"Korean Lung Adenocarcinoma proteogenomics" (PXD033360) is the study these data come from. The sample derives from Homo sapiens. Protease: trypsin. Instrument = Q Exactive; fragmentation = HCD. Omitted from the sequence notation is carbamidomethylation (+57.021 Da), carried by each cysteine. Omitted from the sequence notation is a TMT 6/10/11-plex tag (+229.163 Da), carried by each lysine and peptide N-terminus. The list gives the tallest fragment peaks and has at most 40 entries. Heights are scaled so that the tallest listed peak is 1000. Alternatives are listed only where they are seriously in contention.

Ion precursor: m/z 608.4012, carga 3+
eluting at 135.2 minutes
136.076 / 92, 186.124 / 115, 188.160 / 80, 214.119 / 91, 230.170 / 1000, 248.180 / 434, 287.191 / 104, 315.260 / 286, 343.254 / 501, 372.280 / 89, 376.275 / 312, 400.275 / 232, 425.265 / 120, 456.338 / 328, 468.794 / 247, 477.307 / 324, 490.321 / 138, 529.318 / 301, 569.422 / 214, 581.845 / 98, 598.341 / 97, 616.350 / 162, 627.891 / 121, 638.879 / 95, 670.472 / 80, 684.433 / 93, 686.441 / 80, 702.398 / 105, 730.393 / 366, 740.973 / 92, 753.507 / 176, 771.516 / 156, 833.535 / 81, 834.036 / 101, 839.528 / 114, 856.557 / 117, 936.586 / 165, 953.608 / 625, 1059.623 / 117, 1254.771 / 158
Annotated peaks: y1 +K 376.275, y5 856.557, y6 +P 953.608, y6²⁺ 477.307, y9 +TTV 1254.771, y9²⁺ 627.891, y10²⁺ +I 684.433, y11²⁺ +L 740.973, b1 +I 343.254, b2 +L 456.338, b3 +I 569.422, b4 +T 670.472, b5 +T 771.516, y5-NH3 839.528, y6-NH3 936.586, y6-NH3²⁺ 468.794, b5-H2O 753.507, a1 315.260, tag ion 230.170
Possible sequences:
#1 ILITTVPPNLRK: 99%
Precursor mass error: +0.4 ppm | Bond coverage: 8 of 11 | Taxon: Homo sapiens